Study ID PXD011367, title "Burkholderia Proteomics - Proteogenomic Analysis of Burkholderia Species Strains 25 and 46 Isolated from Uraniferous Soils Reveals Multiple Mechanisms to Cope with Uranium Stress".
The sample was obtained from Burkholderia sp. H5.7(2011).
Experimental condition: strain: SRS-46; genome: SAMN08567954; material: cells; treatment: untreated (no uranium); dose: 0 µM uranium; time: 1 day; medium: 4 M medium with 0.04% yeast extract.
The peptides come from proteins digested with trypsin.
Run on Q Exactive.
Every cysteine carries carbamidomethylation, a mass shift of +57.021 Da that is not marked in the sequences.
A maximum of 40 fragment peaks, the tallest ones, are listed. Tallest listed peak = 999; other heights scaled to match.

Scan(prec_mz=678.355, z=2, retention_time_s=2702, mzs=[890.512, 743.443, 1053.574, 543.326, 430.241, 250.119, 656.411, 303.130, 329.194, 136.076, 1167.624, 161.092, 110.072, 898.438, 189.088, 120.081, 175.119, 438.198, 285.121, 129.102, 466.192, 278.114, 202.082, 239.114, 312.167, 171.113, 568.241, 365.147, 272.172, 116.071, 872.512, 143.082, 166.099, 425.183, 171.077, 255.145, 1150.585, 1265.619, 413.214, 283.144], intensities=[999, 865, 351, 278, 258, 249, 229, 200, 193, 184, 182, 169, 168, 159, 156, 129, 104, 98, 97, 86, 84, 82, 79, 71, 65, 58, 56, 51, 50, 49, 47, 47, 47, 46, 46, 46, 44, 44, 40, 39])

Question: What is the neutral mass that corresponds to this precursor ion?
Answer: 1354.695 Da; that is (m/z − 1.00728) times 2.

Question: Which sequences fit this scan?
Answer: TSNYFSLLTGPR
ID confidence: 0.99

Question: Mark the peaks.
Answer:
y1+	175.119
y2+	272.172
y3+	329.194
y4+	430.241
y5+	543.326
y6+	656.411
y7+	743.443
y8+	890.512
y9+	1053.574
y10+	1167.624
b2+	189.088
b3+	303.130
b4+	466.192
y2-NH3+	255.145
y3-NH3+	312.167
y4-NH3+	413.214
y10-NH3+	1150.585
b2-H2O+	171.077
b3-H2O+	285.121
a2+	161.092
a4+	438.198
internal-SN	202.082
internal-NY-CO	250.119
internal-NY	278.114
internal-SNY	365.147
internal-NYF	425.183
immonium F	120.081
immonium Y	136.076

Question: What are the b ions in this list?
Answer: b2, b3 and b4.

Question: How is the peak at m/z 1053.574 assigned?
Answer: The peak at m/z 1053.574 comes from y9+, that is, the last 9 residues (YFSLLTGPR), charge 1+.